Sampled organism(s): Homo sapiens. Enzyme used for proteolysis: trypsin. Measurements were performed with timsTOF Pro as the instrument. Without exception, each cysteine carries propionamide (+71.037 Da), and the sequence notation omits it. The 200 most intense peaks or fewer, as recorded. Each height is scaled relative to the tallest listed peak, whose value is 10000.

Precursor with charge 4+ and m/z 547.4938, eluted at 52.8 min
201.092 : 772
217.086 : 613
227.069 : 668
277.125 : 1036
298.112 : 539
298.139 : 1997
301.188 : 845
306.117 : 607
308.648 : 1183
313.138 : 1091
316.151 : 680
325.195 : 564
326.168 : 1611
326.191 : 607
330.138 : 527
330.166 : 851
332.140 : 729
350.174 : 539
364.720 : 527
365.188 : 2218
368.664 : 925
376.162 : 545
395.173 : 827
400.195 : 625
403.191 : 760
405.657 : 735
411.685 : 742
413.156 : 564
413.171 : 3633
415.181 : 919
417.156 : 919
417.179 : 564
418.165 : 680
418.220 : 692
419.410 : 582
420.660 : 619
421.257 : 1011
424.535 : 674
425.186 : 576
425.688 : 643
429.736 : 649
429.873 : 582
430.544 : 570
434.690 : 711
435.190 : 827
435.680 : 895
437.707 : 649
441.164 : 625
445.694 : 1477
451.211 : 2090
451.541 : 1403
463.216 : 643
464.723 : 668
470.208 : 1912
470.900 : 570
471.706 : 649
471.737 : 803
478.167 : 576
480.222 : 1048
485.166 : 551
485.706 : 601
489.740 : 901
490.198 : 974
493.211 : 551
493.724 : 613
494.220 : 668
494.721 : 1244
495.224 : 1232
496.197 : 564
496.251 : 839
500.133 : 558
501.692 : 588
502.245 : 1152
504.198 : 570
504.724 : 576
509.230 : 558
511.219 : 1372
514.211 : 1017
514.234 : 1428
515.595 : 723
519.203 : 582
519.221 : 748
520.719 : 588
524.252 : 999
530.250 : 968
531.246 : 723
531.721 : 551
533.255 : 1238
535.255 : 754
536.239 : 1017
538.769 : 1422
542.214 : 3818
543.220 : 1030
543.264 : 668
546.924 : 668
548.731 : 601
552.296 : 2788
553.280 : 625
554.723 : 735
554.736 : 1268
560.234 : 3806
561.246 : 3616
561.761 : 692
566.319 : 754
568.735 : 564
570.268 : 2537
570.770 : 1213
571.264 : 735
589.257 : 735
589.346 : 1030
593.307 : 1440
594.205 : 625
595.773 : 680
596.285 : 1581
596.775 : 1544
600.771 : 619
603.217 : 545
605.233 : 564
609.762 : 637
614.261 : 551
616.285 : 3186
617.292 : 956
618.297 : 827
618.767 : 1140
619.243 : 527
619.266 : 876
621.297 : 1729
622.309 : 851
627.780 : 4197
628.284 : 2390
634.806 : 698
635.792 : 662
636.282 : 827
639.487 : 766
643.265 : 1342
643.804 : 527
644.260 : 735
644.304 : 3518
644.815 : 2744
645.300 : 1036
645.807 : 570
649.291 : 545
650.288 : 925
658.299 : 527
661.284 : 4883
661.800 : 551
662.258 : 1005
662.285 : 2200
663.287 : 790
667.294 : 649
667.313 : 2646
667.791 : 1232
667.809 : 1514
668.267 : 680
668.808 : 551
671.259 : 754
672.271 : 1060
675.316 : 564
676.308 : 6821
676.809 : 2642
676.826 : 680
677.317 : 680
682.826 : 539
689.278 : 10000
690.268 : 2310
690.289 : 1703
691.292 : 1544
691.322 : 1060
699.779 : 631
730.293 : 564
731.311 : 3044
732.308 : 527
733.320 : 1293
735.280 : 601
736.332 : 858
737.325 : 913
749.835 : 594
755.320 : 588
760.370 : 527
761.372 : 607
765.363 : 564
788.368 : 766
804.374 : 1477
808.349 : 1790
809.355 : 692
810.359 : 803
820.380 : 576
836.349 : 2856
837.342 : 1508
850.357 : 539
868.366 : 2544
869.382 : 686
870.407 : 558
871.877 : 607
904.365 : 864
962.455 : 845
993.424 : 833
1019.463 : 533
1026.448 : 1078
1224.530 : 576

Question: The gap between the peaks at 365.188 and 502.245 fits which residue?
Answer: Observed difference: 137.057. Matching residue: histidine (H). Residue mass: 137.059.

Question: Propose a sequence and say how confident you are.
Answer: FPAEDEFPDLSAHN(+0.98)NHM(+15.99)AK
Estimated confidence: good

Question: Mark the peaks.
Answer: 365.19 [y3+], 502.25 [y4+], 616.29 [y5+], 308.65 [y5++], 731.31 [y6+], 868.37 [y7+], 434.69 [y7++], 470.21 [y8++], 1026.45 [y9+], 570.27 [y10++], 627.78 [y11++], 676.31 [y12++], 451.21 [y12+++], 749.84 [y13++], 871.88 [y15++], 560.23 [b5+], 689.28 [b6+], 836.35 [b7+], 301.19 [y3-CH4SO+], 804.37 [y7-CH4SO+], 504.72 [y9-H2O++], 561.76 [y10-NH3++], 618.77 [y11-H2O++], 644.30 [y12-CH4SO++], 667.31 [y12-H2O++], 667.79 [y12-NH3++], 671.26 [b6-H2O+], 661.28 [a6+], 808.35 [a7+], 298.14 [internal-PAE], 316.15 [internal-DLS], 504.20 [internal-HN(+0.98)NH], 542.21 [internal-PAEDE], 621.30 [internal-PDLSAH], 451.54 [y12+++ M+1], 543.22 [internal-PAEDE M+1], 570.77 [y10++ M+1], 617.29 [y5+ M+1], 619.27 [y11-H2O++ M+1], 628.28 [y11++ M+1], 662.29 [a6+ M+1], 663.29 [a6+ M+2], 667.81 [y12-H2O++ M+1], 676.81 [y12++ M+1], 677.32 [y12++ M+2], 732.31 [y6+ M+1], 809.36 [a7+ M+1]

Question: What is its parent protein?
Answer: Creatine kinase B-type (CKB, P12277), residues 14 to 32.

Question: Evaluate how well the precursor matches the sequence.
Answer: The calculated m/z comes out at 547.4916, for an error of +3.9 ppm.

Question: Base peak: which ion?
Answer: The m/z 689.278 peak is b6+, meaning the first 6 residues (FPAEDE), charge 1+.